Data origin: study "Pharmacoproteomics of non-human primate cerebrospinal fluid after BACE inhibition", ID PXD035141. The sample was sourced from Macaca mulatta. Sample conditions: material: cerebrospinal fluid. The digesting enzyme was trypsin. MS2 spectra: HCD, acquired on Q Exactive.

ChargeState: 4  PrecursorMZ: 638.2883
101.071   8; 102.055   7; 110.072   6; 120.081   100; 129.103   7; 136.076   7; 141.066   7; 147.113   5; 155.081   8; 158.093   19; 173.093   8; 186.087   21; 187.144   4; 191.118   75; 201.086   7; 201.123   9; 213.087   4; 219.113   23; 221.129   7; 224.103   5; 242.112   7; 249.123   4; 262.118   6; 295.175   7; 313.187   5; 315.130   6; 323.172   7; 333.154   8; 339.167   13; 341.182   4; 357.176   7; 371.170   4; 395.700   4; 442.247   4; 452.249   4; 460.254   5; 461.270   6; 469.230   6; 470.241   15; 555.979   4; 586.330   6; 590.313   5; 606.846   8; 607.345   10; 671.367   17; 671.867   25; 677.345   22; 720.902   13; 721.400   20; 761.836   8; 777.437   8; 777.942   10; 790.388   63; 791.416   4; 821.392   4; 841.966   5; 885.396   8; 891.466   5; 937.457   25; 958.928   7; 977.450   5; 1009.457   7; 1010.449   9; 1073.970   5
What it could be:
- AFNAETFTFHADM[Oxidation]C[Carbamidomethyl]TLSEK[Carbamidomethyl]EK: 0.65
- AFNAETFTFHADM[Oxidation]C[Carbamidomethyl]TLSEKE[Carbamidomethyl]K: 0.05
Positional isomers that this scan does not fully resolve.
Observed mass: 2549.124 Da
Fragment annotation (top candidate): 102.055 is immonium E, 110.072 is immonium H, 120.081 is immonium F, 129.103 is y1-18, 147.113 is y1, 191.118 is a2, 219.113 is b2, 315.130 is internal-NAE, 333.154 is b3, 461.270 is y3, 590.313 is y4, 677.345 is y5, 885.396 is y14^2+, 891.466 is y7, 958.928 is y15^2+, 977.450 is y16-64^2+, 1009.457 is y16^2+, 1073.970 is y17^2+